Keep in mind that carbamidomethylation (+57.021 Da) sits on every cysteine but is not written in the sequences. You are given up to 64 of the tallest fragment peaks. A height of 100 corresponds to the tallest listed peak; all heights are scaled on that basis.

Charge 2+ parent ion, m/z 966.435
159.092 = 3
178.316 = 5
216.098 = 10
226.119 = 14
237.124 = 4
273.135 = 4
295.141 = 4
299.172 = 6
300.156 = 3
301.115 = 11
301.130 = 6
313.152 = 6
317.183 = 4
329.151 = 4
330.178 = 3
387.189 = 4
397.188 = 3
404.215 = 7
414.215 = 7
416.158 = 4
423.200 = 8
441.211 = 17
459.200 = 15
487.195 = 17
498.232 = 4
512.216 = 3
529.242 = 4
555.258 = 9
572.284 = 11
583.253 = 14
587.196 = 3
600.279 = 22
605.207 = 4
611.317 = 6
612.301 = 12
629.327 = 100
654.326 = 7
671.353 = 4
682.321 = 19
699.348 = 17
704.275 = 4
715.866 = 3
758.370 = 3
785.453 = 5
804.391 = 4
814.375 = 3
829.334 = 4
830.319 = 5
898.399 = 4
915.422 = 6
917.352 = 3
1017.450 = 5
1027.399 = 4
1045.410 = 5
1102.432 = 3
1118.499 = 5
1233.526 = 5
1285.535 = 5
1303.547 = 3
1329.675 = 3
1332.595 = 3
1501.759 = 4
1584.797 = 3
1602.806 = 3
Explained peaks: 317.183 y3 +QGL; 404.215 y4 +S; 629.327 y6 +PQ; 758.370 y7 +E; 1017.450 y10 +GDS; 1118.499 y11 +T; 1233.526 y12 +D; 1332.595 y13 +V; 301.115 b3 +ADN; 487.195 b4 +W; 600.279 b5 +L; 699.348 b6 +V; 814.375 b7 +D; 915.422 b8 +T; 1303.547 b12; 299.172 y3-H2O; 300.156 y3-NH3; 387.189 y4-NH3; 611.317 y6-H2O; 612.301 y6-NH3; 583.253 b5-NH3; 682.321 b6-NH3; 898.399 b8-NH3; 1285.535 b12-H2O; 459.200 a4; 572.284 a5; 671.353 a6; 216.098 int(QS); 226.119 int(PQ); 273.135 int(NW-CO); 295.141 int(PQS-H2O); 301.130 int(NW); 313.152 int(PQS); 414.215 int(NWL); 416.158 int(DNW); 441.211 int(PQSQ); 498.232 int(PQSQG); 529.242 int(DNWL); 159.092 immonium W
Proposed peptide: ADNWLVDTGDSEPQSQGL
Assignment confidence: 99%
Modifications: none | Formula: C81H122N22O33 | Bonds covered: 10 of 17 | Protein match: Dipeptidase 1 (DPEP1, P16444) | Species: Homo sapiens | Measured neutral mass: 1930.855 Da

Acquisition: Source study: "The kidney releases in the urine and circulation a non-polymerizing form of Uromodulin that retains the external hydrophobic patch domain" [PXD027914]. In terms of species, the sample is from Homo sapiens. Experimental condition: method: Orbitrap Fusion Lumos, chymotrypsin digest, EThcD. Enzymatic digestion was performed using chymotrypsin. Fragmentation | HCD.